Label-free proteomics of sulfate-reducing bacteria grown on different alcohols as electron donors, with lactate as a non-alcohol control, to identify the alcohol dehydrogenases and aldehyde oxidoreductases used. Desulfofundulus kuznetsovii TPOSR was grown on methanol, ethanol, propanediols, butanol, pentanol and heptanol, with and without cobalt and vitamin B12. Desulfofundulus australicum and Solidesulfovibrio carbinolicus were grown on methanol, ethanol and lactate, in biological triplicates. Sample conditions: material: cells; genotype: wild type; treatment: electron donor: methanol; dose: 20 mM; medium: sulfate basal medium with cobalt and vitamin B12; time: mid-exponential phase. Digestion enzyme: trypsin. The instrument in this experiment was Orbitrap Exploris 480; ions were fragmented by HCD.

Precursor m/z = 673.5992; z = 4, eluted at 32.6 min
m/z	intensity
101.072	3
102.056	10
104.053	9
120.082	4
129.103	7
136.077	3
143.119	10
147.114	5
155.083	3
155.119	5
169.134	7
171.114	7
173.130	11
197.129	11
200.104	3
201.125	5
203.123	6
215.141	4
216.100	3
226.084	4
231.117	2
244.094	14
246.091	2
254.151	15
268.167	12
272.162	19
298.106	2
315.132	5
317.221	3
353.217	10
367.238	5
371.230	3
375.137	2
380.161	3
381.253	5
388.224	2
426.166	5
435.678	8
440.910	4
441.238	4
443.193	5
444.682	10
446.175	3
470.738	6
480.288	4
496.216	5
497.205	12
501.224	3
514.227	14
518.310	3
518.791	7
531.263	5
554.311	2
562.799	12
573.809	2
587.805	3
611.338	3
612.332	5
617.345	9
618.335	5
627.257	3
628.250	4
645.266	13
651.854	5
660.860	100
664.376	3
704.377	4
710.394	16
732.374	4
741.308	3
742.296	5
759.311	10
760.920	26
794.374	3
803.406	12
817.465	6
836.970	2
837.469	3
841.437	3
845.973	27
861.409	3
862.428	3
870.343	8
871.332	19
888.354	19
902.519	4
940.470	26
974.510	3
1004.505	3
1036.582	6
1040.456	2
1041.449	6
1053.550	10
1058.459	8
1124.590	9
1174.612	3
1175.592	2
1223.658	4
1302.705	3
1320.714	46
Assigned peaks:
mz,ion
147.114,y1 +K
317.221,y3 +GI
480.288,y4 +Y
617.345,y5 +H
732.374,y6 +D
803.406,y7 +A
940.470,y8 +H
470.738,y8(2+)
1053.550,y9 +I
1124.590,y10 +A
562.799,y10(2+)
1223.658,y11 +V
612.332,y11(2+)
1320.714,y12 +P
660.860,y12(2+)
440.910,y12(3+)
710.394,y13(2+) +V
760.920,y14(2+) +T
817.465,y15(2+) +I
845.973,y16(2+) +G
902.519,y17(2+) +L
200.104,b2 +QA
315.132,b3 +D
443.193,b4 +Q
514.227,b5 +A
645.266,b6 +M
759.311,b7 +N
888.354,b8 +E
1058.459,b10 +LG
129.103,y1-18
1302.705,y12-18
651.854,y12-18(2+)
836.970,y16-18(2+)
837.469,y16-17(2+)
298.106,b3-17
426.166,b4-17
496.216,b5-18
497.205,b5-17
627.257,b6-18
628.250,b6-17
741.308,b7-18
742.296,b7-17
870.343,b8-18
871.332,b8-17
1040.456,b10-18
1041.449,b10-17
101.072,a1
143.119,internal-LG-28
169.134,internal-VP-28
171.114,internal-LG
173.130,internal-TV-28
197.129,internal-VP
201.125,internal-TV
215.141,internal-IT
216.100,internal-DQ-28
244.094,internal-DQ
246.091,internal-MN
254.151,internal-GIT-18
268.167,internal-PVA
272.162,internal-GIT
367.238,internal-VPVA
371.230,internal-GITV
375.137,internal-MNE
381.253,internal-PVAI
446.175,internal-DQAM
518.310,internal-PVAIH
102.056,imm E
104.053,imm M
136.077,imm Y
Peptide candidates:
1. QADQAMNELGITVPVAIHADHYGIK [very strong, 99%]
Modifications: none
Matched intensity: 84%
Measured neutral mass: 2690.368 Da
Residues the ladder does not order: Q1-A2, G23-I24